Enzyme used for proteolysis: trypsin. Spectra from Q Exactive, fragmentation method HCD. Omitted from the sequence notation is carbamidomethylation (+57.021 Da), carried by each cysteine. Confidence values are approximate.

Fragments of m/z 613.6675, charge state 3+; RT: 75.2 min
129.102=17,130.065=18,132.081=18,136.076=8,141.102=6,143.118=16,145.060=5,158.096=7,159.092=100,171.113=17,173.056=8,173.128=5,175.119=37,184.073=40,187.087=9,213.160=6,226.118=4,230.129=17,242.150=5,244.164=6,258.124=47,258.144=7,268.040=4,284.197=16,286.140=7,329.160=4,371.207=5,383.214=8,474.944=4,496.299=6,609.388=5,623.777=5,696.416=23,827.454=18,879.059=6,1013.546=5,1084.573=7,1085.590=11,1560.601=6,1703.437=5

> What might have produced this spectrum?
  DGLWAVLAWMSILAHR (confidence 0.90)

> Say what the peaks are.
imm(W) = 159.092; internal WA = 258.124; y1 = 175.119; y6 = 696.416; y7 = 827.454; internal WA-28 = 230.129; internal GL = 171.113; internal AVL = 284.197; internal GL-28 = 143.118; b2 = 173.056; y3 = 383.214; b3 = 286.140; a3 = 258.144; y9 = 1084.573; y4 = 496.299; internal VL = 213.160; y5 = 609.388; a2 = 145.060; internal LWA = 371.207

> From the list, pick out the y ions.
y1, y3, y4, y5, y6, y7 and y9.

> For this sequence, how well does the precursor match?
The calculated value is m/z 613.6627, and the resulting error is +7.9 ppm.

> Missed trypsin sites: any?
No missed sites.